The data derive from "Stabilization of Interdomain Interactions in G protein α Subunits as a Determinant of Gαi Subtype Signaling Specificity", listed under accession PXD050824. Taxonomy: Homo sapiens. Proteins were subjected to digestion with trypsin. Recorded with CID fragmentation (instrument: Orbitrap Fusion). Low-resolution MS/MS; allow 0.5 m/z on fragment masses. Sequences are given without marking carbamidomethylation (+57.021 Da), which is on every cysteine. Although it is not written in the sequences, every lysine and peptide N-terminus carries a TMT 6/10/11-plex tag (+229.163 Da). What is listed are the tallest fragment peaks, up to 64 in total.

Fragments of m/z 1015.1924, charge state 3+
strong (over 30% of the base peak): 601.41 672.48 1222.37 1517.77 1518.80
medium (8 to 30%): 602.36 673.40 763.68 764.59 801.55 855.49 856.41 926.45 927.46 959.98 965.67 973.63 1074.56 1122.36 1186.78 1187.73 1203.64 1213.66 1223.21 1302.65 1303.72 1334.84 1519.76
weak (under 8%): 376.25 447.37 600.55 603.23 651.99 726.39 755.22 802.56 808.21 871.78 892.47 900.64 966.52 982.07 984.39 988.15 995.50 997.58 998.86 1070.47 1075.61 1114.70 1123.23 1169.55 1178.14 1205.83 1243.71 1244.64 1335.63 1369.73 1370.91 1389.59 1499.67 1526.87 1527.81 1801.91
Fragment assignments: 376.25 y(1); 447.37 y(2); 601.41 y(4); 602.36 y(4) isotope; 672.48 y(5); 673.40 y(5) isotope; 801.55 y(6); 802.56 y(6) isotope; 808.21 b(13)^2; 871.78 y(15)^2; 900.64 y(7); 965.67 b(16)^2; 997.58 y(8)-H2O; 1074.56 b(8); 1075.61 b(8) isotope; 1114.70 y(9); 1122.36 b(19)^2; 1186.78 b(20)^2; 1203.64 b(9); 1222.37 b(21)^2; 1243.71 y(10); 1244.64 y(10) isotope; 1302.65 b(10); 1303.72 b(10) isotope; 1334.84 b(24)^2; 1389.59 b(11); 1499.67 b(12)-H2O; 1517.77 b(12); 1518.80 b(12) isotope; 1526.87 y(13); 1527.81 y(13) isotope
Leading candidate: TDVM[Oxidation]APDVEVSQPSVEVDVEAPGAK (confidence 0.99)
Modified residues: oxidation on M4
Formula: C125[13C]8H217N29[15N]2O47S
Error: +2.7 ppm
Explained intensity: 63%
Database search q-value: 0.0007
Protein: Protein AHNAK2 (AHNAK2, Q8IVF2)
Protein positions: 2435-2459
Species: Homo sapiens
Order taken from the database: T1-V8, S14-V15, V17-D18, P22-G23